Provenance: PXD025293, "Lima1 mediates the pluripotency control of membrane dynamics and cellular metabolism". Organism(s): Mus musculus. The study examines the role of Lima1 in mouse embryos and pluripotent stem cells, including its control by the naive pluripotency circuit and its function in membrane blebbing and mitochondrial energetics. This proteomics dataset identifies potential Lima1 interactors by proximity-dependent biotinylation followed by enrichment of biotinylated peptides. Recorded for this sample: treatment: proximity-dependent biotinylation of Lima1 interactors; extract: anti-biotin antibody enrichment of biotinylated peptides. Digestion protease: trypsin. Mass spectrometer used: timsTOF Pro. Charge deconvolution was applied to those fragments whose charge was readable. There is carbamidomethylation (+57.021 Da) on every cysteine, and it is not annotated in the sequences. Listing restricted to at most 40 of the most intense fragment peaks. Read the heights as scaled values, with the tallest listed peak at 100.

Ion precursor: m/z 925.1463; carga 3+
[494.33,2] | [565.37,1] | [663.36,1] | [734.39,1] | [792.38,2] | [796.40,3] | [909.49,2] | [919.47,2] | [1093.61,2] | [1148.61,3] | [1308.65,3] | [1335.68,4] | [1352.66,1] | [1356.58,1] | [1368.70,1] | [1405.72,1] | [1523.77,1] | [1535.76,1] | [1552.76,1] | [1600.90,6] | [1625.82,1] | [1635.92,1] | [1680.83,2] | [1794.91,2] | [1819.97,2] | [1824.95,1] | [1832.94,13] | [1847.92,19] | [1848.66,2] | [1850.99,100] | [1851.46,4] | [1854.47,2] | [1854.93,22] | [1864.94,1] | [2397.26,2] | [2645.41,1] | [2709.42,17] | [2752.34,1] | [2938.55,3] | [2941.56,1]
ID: SLAYM[Oxidation]RPLSIWAM[Oxidation]QLALQQQQHK - probable, 90%
Modified residues: oxidation on M5 and oxidation on M13; Calculated monoisotopic mass: 2772.4204 Da; Bonds covered: 6 of 22; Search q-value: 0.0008; Organism: Mus musculus; Observed mass: 2772.417 Da
Ion assignments: y6 = 796.40, y7 = 909.49, y9 = 1093.61, y11 = 1368.70, y13 = 1625.82, b10 = 1148.61, b12 = 1405.72, b13 = 1552.76, b14 = 1680.83, b16 = 1864.94, b16-NH3 = 1847.92, precursor-NH3+++ = 919.47